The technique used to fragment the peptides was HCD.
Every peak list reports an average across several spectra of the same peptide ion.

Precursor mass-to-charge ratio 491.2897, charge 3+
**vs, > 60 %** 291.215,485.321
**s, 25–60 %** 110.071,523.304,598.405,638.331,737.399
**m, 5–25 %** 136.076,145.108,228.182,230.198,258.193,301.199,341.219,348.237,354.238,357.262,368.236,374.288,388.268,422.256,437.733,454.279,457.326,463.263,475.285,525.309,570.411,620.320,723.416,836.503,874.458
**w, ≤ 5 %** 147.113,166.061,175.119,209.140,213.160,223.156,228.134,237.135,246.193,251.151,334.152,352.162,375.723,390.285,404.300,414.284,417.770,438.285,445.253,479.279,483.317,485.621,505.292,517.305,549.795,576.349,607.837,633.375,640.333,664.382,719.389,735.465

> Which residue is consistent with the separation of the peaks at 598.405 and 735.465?
Observed 137.060, residue mass 137.059, matched to histidine (H).

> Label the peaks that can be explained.
485.321: b3
291.215: y1
638.331: y4
598.405: b4
110.071: immonium H
523.304: y3
737.399: y5
422.256: y2
145.108: intact tag
368.236: b5++
258.193: b1
357.262: b2
475.285: b7++
570.411: a4
457.326: a3
437.733: y6++
620.320: y4-H2O
230.198: a1
874.458: y6
341.219: VQI internal
209.140: HV-CO internal
251.151: IH internal
237.135: HV internal
228.134: VQ internal
223.156: IH-CO internal
549.795: y8-NH3++
417.770: b6++
607.837: y9++
719.389: y5-H2O
505.292: y3-H2O
735.465: b5
352.162: HVD internal

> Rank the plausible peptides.
[+144.1021]-LVQIHVDTMK[+144.1021], 0.99

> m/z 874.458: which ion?
The peak at m/z 874.458 belongs to y6, i.e. the last 6 residues (HVDTMK), charge 1+.

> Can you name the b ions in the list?
b1, b2, b3, b4, b5, b6 and b7.

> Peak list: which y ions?
y1, y2, y3, y4, y5, y6 and y9.